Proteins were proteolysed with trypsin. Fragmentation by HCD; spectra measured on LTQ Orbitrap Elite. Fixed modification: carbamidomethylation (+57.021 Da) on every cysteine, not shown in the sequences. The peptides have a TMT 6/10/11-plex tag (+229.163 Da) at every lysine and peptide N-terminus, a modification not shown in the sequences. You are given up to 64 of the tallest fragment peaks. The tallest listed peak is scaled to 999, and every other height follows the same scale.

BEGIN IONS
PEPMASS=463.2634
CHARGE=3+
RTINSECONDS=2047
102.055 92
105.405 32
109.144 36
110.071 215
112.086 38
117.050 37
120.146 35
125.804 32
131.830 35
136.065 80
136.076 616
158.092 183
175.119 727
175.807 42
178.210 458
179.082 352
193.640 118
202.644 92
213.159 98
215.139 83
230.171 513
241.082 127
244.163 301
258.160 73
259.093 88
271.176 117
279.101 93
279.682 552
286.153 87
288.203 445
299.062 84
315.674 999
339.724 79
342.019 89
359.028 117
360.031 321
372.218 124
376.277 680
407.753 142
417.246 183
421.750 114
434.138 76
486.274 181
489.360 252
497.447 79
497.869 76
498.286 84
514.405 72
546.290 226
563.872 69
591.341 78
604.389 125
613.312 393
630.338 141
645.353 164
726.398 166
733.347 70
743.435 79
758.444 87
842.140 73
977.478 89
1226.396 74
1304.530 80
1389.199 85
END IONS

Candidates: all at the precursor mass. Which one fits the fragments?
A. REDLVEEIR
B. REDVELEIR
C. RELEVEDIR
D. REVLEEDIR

A, peptide REDLVEEIR. Ion matches (b and y): 14 for A, 9 for B, 4 for C and 4 for D.

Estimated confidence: confident
Labelled peaks: 102.055 immonium E, 112.086 immonium R-NH3, 158.092 y1-NH3, 175.119 y1, 193.640 b1++, 230.171 tag ion, 258.160 b2++, 271.176 y2-NH3, 288.203 y2, 315.674 b3++, 372.218 b4++, 417.246 y3, 421.750 b5++, 486.274 b6++, 498.286 b2-NH3, 546.290 y4, 613.312 b3-NH3, 630.338 b3, 645.353 y5, 726.398 b4-NH3, 743.435 b4, 758.444 y6